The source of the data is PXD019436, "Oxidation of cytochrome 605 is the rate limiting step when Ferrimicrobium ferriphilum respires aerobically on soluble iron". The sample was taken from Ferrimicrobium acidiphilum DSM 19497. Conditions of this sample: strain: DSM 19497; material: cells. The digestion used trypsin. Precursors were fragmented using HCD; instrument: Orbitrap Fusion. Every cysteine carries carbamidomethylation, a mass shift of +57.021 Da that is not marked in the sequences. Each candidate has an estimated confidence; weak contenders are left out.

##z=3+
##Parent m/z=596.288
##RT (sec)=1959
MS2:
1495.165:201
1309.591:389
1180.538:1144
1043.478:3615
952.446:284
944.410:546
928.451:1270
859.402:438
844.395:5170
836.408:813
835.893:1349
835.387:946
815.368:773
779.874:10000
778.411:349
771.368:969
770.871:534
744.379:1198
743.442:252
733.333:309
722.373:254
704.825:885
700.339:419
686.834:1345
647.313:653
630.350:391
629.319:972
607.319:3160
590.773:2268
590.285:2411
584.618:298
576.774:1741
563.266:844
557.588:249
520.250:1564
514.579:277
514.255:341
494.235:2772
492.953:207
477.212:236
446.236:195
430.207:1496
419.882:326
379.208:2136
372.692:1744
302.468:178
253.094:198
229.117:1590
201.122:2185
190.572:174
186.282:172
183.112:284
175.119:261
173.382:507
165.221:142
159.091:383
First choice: VEWDRIEDHLDGFR
Chance of being right: 99%
Mods: none
Calculated monoisotopic mass: 1785.8434 Da
Share of listed intensity explained: 85%
Cleavages seen: 11 of 13
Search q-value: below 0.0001
From protein: Antibiotic biosynthesis monooxygenase (FEAC_25900, A0A0D8FQZ0)
Taxon: Ferrimicrobium acidiphilum
Order not fixed by the main ion series: R5-E7
Assignments: 159.091 = Imm-W, 175.119 = y1, 201.122 = a2, 229.117 = b2, 253.094 = int DH, 372.692 = y6^2, 379.208 = y3, 430.207 = y7^2, 477.212 = y4-NH3, 494.235 = y4, 520.250 = y12^3, 563.266 = y13^3, 590.285 = prec-H2O^3, 590.773 = b9^2, 607.319 = y5, 629.319 = y10^2, 647.313 = b10^2, 686.834 = y11^2, 704.825 = b11^2, 733.333 = b12^2, 744.379 = y6, 770.871 = y12-H2O^2, 771.368 = y12-H2O^2 M+1, 779.874 = y12^2, 835.387 = y13-H2O^2, 835.893 = y13-H2O^2 M+1, 844.395 = y13^2, 859.402 = y7, 928.451 = b7, 1043.478 = b8, 1180.538 = b9